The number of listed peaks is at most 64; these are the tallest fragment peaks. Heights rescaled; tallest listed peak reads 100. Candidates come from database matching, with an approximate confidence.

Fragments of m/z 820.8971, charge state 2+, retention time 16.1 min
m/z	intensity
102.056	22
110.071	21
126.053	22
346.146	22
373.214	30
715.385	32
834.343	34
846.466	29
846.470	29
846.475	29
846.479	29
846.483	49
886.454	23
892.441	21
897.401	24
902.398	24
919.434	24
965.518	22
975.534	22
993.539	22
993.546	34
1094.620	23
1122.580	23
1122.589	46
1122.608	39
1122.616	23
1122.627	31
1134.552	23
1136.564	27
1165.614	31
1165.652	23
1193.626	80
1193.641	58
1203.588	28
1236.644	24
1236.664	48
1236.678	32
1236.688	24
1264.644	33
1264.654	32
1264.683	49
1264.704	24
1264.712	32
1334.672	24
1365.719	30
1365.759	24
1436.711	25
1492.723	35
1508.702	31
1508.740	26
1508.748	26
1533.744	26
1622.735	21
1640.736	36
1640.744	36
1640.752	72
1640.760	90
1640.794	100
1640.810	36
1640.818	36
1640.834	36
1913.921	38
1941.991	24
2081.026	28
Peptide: KVRAIYDFEAAEDN, high, 90%
Elemental formula: C72H109N19O25
Monoisotopic mass: 1639.7842 Da
Precursor mass error: -2.8 ppm
Share of listed intensity explained: 22%
Bonds covered: 6 of 13
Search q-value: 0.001
Source protein: Signal transducing adapter molecule 1 (STAM, Q92783)
Taxon: Homo sapiens
Precursor neutral mass: 1639.780 Da
Assigned peaks:
102.056	22	E immonium
110.071	21	?
126.053	22	?
346.146	22	?
373.214	30	?
715.385	32	?
834.343	34	?
846.466	29	?
846.470	29	?
846.475	29	?
846.479	29	?
846.483	49	b7
886.454	23	?
892.441	21	?
897.401	24	?
902.398	24	?
919.434	24	?
965.518	22	?
975.534	22	b8-H2O
993.539	22	?
993.546	34	b8
1094.620	23	?
1122.580	23	?
1122.589	46	b9
1122.608	39	?
1122.616	23	?
1122.627	31	?
1134.552	23	?
1136.564	27	?
1165.614	31	?
1165.652	23	?
1193.626	80	b10
1193.641	58	?
1203.588	28	?
1236.644	24	?
1236.664	48	a11
1236.678	32	?
1236.688	24	?
1264.644	33	?
1264.654	32	b11
1264.683	49	?
1264.704	24	?
1264.712	32	?
1334.672	24	?
1365.719	30	?
1365.759	24	?
1436.711	25	?
1492.723	35	?
1508.702	31	?
1508.740	26	b13
1508.748	26	?
1533.744	26	?
1622.735	21	?
1640.736	36	?
1640.744	36	?
1640.752	72	?
1640.760	90	?
1640.794	100	precursor
1640.810	36	?
1640.818	36	?
1640.834	36	?
1913.921	38	?
1941.991	24	?
2081.026	28	?

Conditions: Species sampled: Homo sapiens. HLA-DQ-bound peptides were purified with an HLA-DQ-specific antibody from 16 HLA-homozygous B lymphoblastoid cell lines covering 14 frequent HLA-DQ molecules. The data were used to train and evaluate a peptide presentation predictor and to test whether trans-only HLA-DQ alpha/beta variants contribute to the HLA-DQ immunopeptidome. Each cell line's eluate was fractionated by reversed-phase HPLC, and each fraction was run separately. Conditions of this sample: run type: fraction series; strain: IHW09084; material: HLA-homozygous B lymphoblastoid cells; medium: RPMI with 15% fetal bovine serum and sodium pyruvate; extract: HLA-DQ-bound peptides (SPVL3 antibody affinity eluate); fraction: RP-HPLC fraction 20. The peptides were measured without protease digestion. The measurements were made on TripleTOF 5600.